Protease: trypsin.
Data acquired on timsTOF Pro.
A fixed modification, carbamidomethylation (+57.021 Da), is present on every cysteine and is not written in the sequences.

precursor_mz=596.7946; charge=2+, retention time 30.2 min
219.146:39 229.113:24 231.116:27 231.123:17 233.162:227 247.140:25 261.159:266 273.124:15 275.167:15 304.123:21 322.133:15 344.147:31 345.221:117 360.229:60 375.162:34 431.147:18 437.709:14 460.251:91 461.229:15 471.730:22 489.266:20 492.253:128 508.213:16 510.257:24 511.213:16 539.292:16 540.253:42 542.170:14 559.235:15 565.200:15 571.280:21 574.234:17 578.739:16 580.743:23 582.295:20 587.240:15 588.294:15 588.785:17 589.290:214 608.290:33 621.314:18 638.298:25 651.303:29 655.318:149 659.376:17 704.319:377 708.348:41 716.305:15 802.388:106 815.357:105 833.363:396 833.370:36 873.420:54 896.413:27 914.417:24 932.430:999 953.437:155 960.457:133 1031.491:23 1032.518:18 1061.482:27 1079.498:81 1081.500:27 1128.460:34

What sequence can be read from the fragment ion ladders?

Precursor record: m/z 596.7946 | charge 2+ | neutral mass 1191.575 Da.

With water plus a proton (19.018) as the starting point, the y ladder from the C-terminus reads:
y? 345.221: +326.203 = an unassigned stretch
y? 460.251: +115.030 = D
y? 589.290: +129.039 = E
y? 704.319: +115.029 = D
y? 833.363: +129.044 = E
y? 932.430: +99.067 = V
y? 1079.498: +147.068 = F
Remainder from the last y ion to MH+: 113.08 = L/I

Stepping through the b ions from the N-terminus, beginning from a proton (1.007):
b2 261.159: +260.152 = possibly F + L/I (order not shown)
b3 360.229: +99.070 = V
b4 489.266: +129.037 = E

The steps fix LFVEDED{326.203}, where a mass stands for residues that they leave open. Read L as L or I.

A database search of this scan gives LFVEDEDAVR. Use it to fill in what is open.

The gap of 326.203 is AVR, calculated 326.207.
Calculated mass 1191.577 Da; observed 1191.575 Da.

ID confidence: secure
What each peak is: y3 at 345.22, y4 at 460.25, y5 at 589.29, y6 at 704.32, y7 at 833.36, y8 at 932.43, y9 at 1079.50, y9^2 at 540.25, b2 at 261.16, b3 at 360.23, b4 at 489.27, y5-18 at 571.28, y6-17^2 at 344.15, y7-18 at 815.36, y8-18 at 914.42, y9-18 at 1061.48, a2 at 233.16